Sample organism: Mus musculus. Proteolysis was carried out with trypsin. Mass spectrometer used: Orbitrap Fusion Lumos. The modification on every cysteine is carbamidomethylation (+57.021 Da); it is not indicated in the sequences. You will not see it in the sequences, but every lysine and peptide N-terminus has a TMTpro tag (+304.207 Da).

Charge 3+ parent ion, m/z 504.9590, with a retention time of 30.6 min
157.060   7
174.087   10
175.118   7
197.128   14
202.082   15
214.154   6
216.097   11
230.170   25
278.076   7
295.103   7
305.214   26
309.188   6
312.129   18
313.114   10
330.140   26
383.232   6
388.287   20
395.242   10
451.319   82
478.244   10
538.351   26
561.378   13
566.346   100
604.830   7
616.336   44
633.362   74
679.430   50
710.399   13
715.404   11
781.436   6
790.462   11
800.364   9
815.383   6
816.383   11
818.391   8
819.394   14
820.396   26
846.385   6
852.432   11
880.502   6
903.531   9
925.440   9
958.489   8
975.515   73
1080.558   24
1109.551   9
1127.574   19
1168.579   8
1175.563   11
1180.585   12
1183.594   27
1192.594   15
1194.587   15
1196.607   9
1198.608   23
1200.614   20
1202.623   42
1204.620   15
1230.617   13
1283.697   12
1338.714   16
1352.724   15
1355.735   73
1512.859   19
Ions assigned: 451.32 is y1+ +K, 538.35 is y2+ +S, 710.40 is y4+ +GD, 781.44 is y5+ +A, 880.50 is y6+ +V, 633.36 is b3+ +RGN[+0.9840], 975.52 is b7+, 616.34 is b3-NH3+, 715.40 is b4-NH3+, 958.49 is b7-NH3+, 1512.86 is precursor+, 305.21 is whole tag
Best hit: RGN[+0.9840]VAGDSK
P(correct): 0.98
Chemical formula: C51[13C]14H111N15[15N]4O21 | Precursor error: -0.1 ppm | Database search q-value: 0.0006 | Source protein: Elongation factor 1-alpha 1 (Eef1a1, P10126) | Protein positions: 322-330 | Measured neutral mass: 1511.855 Da